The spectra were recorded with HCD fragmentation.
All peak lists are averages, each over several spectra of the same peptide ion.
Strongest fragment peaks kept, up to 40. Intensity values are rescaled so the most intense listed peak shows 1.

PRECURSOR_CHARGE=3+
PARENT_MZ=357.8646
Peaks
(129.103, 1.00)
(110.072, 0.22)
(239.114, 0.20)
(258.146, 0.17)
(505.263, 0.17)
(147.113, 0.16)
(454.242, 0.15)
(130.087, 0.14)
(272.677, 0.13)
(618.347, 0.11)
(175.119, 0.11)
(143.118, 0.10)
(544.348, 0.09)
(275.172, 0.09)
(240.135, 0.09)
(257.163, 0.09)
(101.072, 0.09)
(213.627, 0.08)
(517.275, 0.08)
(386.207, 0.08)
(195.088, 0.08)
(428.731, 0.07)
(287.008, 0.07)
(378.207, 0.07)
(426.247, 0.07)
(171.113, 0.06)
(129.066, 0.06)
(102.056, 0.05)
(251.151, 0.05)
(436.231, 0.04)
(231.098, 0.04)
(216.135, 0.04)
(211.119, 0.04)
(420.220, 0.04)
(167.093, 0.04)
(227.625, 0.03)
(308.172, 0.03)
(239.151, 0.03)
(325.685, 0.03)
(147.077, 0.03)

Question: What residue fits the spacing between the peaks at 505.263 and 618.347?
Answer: The gap is 113.084, which matches leucine or isoleucine (L/I), residue mass 113.084.

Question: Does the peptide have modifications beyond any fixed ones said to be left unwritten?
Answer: The answer is no.

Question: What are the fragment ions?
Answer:
  101.07 imm Q
  102.06 imm E
  110.07 imm H
  129.10 y1-H2O
  130.09 y1-NH3
  147.11 y1
  216.14 b2
  227.63 b4^2
  257.16 y2-H2O
  258.15 y2-NH3
  275.17 y2
  325.69 b6-H2O^2
  378.21 y6^2
  386.21 y3-H2O
  420.22 y7-NH3^2
  426.25 a4
  428.73 y7^2
  436.23 b4-H2O
  454.24 b4
  505.26 y4
  618.35 y5

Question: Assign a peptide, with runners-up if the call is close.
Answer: SKTHLTEQK 0.99

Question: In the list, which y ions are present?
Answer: y1, y2, y4, y5, y6 and y7.

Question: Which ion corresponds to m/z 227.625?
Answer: The ion b4^2 gives the peak at m/z 227.625; it corresponds to the first 4 residues (SKTH), charge 2+.